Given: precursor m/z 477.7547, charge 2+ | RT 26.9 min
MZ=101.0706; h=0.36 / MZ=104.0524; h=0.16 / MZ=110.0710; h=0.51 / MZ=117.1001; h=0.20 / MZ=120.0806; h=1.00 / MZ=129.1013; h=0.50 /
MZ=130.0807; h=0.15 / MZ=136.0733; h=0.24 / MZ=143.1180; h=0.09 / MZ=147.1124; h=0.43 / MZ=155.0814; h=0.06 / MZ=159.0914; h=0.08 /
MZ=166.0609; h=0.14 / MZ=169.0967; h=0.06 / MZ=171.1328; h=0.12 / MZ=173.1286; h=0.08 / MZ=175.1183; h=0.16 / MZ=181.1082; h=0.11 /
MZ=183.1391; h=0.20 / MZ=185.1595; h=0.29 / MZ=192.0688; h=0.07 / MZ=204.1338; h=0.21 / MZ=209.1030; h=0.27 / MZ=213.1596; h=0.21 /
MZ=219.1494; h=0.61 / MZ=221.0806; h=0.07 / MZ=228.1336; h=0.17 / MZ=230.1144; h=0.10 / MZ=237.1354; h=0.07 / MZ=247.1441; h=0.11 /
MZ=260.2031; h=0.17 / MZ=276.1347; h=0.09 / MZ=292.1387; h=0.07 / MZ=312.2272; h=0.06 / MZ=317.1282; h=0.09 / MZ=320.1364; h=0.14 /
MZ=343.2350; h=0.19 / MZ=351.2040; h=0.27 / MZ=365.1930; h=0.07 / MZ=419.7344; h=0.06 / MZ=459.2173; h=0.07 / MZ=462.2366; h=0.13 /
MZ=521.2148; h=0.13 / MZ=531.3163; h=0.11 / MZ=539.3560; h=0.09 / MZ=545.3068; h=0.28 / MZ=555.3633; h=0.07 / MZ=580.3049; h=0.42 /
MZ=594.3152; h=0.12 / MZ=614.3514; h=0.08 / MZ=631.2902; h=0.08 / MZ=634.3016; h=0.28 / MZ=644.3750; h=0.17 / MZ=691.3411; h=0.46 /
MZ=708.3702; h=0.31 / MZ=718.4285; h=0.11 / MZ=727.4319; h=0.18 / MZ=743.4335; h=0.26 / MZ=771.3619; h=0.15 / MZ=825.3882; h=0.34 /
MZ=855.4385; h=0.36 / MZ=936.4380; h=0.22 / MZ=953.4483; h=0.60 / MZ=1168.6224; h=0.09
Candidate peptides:
#1 VFQTQFGK (confidence 99%)
PTMs: none
Molecular formula: C45H67N11O12
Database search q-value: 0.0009
Order taken from the database: T4-Q5
Peak assignments: 147.1124 (y1) | 204.1338 (y2) | 351.2040 (y3) | 580.3049 (y5) | 708.3702 (y6) | 855.4385 (y7) | 247.1441 (b2) | 129.1013 (y1-H2O) | 462.2366 (y4-NH3) | 691.3411 (y6-NH3) | 459.2173 (b4-NH3) | 219.1494 (a2) | 101.0706 (immonium Q) | 120.0806 (immonium F)

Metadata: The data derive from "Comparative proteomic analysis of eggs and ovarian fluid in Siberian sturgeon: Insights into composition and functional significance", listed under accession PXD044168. The specimen is from Acipenser baerii. Protease: trypsin. Source instrument: Orbitrap Exploris 480.